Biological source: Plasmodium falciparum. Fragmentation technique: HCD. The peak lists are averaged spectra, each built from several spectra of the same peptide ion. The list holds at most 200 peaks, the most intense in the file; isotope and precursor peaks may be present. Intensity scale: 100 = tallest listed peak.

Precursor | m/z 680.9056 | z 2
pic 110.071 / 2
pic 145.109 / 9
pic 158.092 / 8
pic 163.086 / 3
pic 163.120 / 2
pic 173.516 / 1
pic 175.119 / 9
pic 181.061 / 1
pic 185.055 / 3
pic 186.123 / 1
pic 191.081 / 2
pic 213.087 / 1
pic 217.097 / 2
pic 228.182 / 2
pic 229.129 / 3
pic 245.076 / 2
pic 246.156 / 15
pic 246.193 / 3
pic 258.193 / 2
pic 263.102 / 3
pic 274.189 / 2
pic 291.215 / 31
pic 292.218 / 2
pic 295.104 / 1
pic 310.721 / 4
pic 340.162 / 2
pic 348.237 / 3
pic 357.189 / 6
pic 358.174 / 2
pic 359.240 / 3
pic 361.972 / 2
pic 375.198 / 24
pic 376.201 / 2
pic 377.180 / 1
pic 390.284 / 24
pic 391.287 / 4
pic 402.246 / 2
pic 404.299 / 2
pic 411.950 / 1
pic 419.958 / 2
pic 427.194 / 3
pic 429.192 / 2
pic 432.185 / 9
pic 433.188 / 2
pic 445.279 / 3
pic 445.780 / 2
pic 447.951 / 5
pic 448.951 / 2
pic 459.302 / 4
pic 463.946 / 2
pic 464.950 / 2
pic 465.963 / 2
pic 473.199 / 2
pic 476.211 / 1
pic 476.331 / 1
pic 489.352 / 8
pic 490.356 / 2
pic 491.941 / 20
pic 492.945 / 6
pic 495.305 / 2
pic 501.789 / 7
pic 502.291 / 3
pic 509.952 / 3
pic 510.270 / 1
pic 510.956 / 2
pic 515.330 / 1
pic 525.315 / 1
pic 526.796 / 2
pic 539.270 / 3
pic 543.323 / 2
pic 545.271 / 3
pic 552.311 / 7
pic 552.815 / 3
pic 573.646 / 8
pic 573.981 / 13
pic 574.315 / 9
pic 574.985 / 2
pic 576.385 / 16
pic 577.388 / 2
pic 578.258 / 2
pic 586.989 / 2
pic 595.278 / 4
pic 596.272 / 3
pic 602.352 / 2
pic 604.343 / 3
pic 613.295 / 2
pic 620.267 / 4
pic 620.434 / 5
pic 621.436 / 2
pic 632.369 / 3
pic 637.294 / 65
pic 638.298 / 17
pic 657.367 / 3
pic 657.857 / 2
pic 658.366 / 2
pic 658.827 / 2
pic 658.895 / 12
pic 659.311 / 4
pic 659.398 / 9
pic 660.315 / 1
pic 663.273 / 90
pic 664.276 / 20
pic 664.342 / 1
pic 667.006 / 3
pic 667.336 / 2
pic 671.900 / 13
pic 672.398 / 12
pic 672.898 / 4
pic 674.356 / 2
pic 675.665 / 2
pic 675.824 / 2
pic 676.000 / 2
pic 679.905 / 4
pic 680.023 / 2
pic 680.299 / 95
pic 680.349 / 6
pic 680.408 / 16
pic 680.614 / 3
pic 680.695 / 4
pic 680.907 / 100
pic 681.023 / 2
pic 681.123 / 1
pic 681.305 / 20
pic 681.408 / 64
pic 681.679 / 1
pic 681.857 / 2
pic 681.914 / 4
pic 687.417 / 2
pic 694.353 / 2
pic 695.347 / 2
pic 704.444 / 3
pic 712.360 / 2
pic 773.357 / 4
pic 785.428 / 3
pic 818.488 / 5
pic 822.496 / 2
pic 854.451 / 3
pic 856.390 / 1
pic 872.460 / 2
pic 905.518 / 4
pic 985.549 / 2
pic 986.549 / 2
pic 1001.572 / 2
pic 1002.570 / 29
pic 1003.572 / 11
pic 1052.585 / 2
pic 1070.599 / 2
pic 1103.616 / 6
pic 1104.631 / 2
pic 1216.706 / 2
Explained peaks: 291.215 (y1 +K[iTRAQ4plex]), 390.284 (y2 +V), 489.352 (y3 +V), 576.385 (y4 +S), 704.444 (y5 +Q), 818.488 (y6 +N), 905.518 (y7 +S), 1002.570 (y8 +P), 501.789 (y8++), 1103.616 (y9 +T), 552.311 (y9++), 258.193 (b1 +[iTRAQ4plex]-I), 359.240 (b2 +T), 543.323 (b4 +PS), 657.367 (b5 +N), 785.428 (b6 +Q), 872.460 (b7 +S), 1070.599 (b9 +VV), 274.189 (y1-NH3), 687.417 (y5-NH3), 985.549 (y8-NH3), 525.315 (b4-H2O), 854.451 (b7-H2O), 1052.585 (b9-H2O), 515.330 (a4), 671.900 (parent-H2O++), 680.907 (parent++), 427.194 (internal PSNQ), 613.295 (internal PSNQSV), 145.109 (intact tag), 292.218 (y1 M+1), 391.287 (y2 M+1), 490.356 (y3 M+1), 502.291 (y8++ M+1), 552.815 (y9++ M+1), 577.388 (y4 M+1), 658.366 (b5 M+1), 672.398 (parent-H2O++ M+1), 672.898 (parent-H2O++ M+2), 986.549 (y8-NH3 M+1), 1003.572 (y8 M+1), 1104.631 (y9 M+1)
Best hit: [iTRAQ4plex]-ITPSNQSVVK[iTRAQ4plex] (near certain)
PTMs: an iTRAQ 4-plex tag on the N-terminus and an iTRAQ 4-plex tag on K10 | Chemical formula: C54[13C]6H105N15[15N]2O18 | Monoisotopic mass: 1359.7965 Da | Share of listed intensity explained: 32%